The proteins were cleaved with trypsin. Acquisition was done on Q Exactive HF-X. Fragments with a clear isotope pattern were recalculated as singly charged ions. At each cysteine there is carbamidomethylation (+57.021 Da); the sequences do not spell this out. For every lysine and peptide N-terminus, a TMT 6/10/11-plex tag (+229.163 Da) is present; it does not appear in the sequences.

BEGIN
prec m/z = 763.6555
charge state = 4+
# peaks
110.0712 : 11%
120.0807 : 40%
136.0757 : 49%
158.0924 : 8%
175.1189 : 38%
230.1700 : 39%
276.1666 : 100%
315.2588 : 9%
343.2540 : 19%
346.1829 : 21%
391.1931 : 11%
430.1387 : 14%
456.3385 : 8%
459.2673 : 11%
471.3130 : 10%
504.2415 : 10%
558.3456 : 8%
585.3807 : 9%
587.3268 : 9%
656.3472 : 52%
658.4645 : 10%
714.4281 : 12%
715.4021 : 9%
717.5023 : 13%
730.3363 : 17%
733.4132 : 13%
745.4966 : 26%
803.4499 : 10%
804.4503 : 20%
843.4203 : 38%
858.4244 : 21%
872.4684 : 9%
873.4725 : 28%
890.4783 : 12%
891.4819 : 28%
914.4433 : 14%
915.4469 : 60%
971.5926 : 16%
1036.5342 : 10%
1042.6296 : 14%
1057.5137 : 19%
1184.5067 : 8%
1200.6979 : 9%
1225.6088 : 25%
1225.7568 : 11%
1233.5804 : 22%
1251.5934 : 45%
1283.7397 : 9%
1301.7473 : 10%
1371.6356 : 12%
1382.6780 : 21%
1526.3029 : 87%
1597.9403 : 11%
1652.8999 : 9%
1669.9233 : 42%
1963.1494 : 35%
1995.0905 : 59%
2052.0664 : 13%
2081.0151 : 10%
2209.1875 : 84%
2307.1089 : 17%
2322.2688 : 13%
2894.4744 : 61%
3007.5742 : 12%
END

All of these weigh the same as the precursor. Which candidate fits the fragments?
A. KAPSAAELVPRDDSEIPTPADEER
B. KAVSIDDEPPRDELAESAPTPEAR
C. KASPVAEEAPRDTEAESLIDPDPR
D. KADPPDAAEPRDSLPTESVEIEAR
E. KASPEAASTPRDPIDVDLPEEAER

E
Matches among the b and y ions: 2 for A, 3 for B, 5 for C, 3 for D and 18 for E.

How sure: confident
Peak assignments:
1526.3029	parent 2+
2209.1875	b17
1995.0905	b15
1669.9233	b12
230.1700	cleaved tag
843.4203	y7
175.1189	y1
745.4966	b3
1382.6780	y12
1057.5137	y9
2307.1089	y21
730.3363	y6
971.5926	b5
1042.6296	b6
717.5023	a3
2322.2688	b18
1301.7473	b9
2081.0151	y19
658.4645	b2
504.2415	y4
1652.8999	b12-NH3
1283.7397	b9-H2O
1200.6979	b8
158.0924	y1-NH3